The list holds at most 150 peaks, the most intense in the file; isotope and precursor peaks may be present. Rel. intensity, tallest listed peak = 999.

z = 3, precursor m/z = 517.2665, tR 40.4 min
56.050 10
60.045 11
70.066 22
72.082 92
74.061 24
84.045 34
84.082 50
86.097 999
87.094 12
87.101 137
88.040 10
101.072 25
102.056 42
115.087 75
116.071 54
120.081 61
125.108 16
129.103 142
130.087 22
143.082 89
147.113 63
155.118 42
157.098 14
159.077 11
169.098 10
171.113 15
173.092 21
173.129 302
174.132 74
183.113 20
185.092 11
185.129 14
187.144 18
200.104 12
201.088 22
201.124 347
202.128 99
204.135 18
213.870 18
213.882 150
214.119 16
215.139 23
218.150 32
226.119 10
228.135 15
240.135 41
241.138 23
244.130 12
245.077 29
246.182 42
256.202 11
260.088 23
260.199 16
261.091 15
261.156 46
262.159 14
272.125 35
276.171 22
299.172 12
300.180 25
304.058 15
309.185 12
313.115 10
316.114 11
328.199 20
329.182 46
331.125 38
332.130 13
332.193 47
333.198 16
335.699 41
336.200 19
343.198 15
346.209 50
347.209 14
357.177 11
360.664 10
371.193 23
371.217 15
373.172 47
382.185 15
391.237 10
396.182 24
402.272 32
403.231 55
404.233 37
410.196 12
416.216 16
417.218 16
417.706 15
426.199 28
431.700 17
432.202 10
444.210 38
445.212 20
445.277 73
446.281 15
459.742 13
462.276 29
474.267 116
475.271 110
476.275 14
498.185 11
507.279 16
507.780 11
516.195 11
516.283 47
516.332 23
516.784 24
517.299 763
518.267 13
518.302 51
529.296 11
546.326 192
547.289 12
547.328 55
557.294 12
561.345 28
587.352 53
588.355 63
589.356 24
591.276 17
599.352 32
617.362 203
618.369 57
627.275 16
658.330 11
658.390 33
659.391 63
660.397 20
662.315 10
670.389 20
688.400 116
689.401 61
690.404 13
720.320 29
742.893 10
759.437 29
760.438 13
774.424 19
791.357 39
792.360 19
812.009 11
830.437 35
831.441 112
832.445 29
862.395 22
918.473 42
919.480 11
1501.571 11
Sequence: FKAEDEAAAATVQAK 99%
Modified residues: none | Chemical formula: C67H108N18O24 | Mass error: -0.5 ppm | Bond coverage: 11 of 14 | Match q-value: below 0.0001 | Observed mass: 1548.778 Da | Residues whose order the peaks leave open: F1-K2, A3-D5
Peak annotations: 72.082: immonium V; 74.061: y1^2; 84.045: immonium E-H2O; 84.082: immonium K-NH3; 88.040: immonium D; 101.072: immonium Q; 102.056: immonium E; 120.081: immonium F; 129.103: y1-H2O; 130.087: y1-NH3; 147.113: y1; 201.124: y2-NH3; 202.128: y2-NH3 13C; 214.119: internal AAA; 218.150: y2; 226.119: internal AAT-H2O; 244.130: internal AAT; 272.125: internal EAA; 276.171: b2; 299.172: internal VQA; 300.180: y6-H2O^2; 309.185: y6^2; 316.114: internal AED; 328.199: y3-H2O; 329.182: y3-NH3; 335.699: y7-H2O^2; 336.200: y7-H2O^2 13C; 343.198: internal AATV; 346.209: y3; 347.209: y3 13C; 360.664: b6^2; 371.217: y8-H2O^2; 396.182: b7^2; 431.700: b8^2; 432.202: b8^2 13C; 445.277: y4; 446.281: y4 13C; 529.296: y5-NH3; 546.326: y5; 547.328: y5 13C; 591.276: b5; 599.352: y6-H2O; 617.362: y6; 618.369: y6 13C; 670.389: y7-H2O; 688.400: y7; 689.401: y7 13C; 690.404: y7 13C2; 720.320: b6; 759.437: y8; 760.438: y8 13C; 791.357: b7; 792.360: b7 13C; 862.395: b8
Further peaks fit a co-eluting peptide: LSGDALAAAGGK/2 at m/z 515.78, with 204.135: y2; 261.156: y3; 332.193: y4; 373.172: b4; 403.231: y5; 444.210: b5; 474.267: y6; 557.294: b6; 587.352: y7; 658.390: y8; 830.437: y10

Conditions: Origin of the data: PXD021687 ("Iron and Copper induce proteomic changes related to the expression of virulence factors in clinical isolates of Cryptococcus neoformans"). The sample was taken from Cryptococcus neoformans VNI. Cleaved with trypsin. The instrument used was Q Exactive HF.